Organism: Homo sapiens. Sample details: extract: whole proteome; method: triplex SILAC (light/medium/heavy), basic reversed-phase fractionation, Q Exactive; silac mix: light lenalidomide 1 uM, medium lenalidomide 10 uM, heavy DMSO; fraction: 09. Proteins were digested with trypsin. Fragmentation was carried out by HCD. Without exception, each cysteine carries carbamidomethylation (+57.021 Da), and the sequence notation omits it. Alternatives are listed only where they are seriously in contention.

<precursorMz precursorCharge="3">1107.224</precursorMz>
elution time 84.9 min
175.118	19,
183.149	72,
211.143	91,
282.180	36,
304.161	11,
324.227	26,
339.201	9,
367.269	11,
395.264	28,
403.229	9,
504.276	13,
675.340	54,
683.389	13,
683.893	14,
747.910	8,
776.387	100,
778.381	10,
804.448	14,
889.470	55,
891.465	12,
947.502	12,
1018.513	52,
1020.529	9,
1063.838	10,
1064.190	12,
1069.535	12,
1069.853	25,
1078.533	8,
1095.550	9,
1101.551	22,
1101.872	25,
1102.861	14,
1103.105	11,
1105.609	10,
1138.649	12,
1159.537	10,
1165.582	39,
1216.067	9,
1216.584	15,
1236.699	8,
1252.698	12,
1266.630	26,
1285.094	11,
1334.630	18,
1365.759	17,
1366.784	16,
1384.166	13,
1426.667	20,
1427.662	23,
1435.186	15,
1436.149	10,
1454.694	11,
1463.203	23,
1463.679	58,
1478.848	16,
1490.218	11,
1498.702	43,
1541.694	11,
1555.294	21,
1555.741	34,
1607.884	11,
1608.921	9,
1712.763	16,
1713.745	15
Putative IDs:
#1 IPIAGTVVTRLDEIEGNDCTFEITGNTVER (almost certain)
Matched intensity: 71% | Cleavages seen: 21 of 29 | Measured neutral mass: 3318.650 Da
Peaks accounted for: 175.118 is y1 | 304.161 is y2 | 403.229 is y3 | 504.276 is y4 | 675.340 is y6 | 776.387 is y7 | 889.470 is y8 | 1018.513 is y9 | 1165.582 is y10 | 1266.630 is y11 | 1426.667 is y12 | 1541.694 is y13 | 1712.763 is y15 | 1285.094 is y22 2+ | 1334.630 is y23 2+ | 1384.166 is y24 2+ | 1463.203 is y26 2+ | 1498.702 is y27 2+ | 211.143 is b2 | 324.227 is b3 | 395.264 is b4 | 1365.759 is b13 | 683.389 is b13 2+ | 1478.848 is b14 | 1607.884 is b15 | 804.448 is b15 2+ | 947.502 is b18 2+ | 1454.694 is y26-NH3 2+ | 1490.218 is y27-NH3 2+ | 1069.535 is b20-NH3 2+ | 183.149 is a2 | 367.269 is a4 | 1101.551 is precursor-NH3 3+ | 282.180 is PIA internal | 339.201 is PIAG internal | 683.893 is b13 2+ isotope | 1427.662 is y12 isotope